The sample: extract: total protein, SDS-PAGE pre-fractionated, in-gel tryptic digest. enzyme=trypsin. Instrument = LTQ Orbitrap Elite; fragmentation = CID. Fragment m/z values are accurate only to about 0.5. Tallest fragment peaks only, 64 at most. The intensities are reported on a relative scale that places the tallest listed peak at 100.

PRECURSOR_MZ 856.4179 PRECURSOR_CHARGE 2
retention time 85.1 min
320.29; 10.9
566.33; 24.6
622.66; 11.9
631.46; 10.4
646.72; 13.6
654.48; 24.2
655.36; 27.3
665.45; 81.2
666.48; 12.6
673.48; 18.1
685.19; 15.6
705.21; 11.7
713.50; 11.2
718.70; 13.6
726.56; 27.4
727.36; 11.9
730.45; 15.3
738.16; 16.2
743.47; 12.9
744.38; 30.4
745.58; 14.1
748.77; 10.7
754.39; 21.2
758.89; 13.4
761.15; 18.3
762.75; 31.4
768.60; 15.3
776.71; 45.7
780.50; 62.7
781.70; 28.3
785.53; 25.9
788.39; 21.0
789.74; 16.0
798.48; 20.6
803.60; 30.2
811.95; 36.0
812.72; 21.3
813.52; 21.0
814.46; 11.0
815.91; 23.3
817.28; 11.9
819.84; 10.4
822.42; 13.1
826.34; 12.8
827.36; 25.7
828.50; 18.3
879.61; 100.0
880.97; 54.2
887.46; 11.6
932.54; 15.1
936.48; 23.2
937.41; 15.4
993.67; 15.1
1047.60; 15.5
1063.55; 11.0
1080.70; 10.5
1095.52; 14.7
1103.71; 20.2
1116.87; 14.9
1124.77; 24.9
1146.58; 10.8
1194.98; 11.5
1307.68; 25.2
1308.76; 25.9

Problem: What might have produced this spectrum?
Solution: YRFVVDVGGSNIEDAA
Certainty: 99%

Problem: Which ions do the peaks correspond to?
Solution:
m/z 320.29: b2
m/z 566.33: b4
m/z 665.45: b5
m/z 666.48: b5 isotope
m/z 776.71: y8 or b14++
m/z 780.50: b6
m/z 781.70: b6 isotope
m/z 811.95: b15++
m/z 879.61: b7
m/z 932.54: y10
m/z 936.48: b8
m/z 937.41: b8 isotope
m/z 993.67: b9
m/z 1047.60: y11
m/z 1063.55: b10-NH3
m/z 1080.70: b10
m/z 1146.58: y12
m/z 1307.68: b12
m/z 1308.76: b12 isotope

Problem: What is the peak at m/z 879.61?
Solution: At m/z 879.61: b7, corresponding to the first 7 residues (YRFVVDV), charge 1+.

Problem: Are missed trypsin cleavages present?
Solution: 1, located after R2.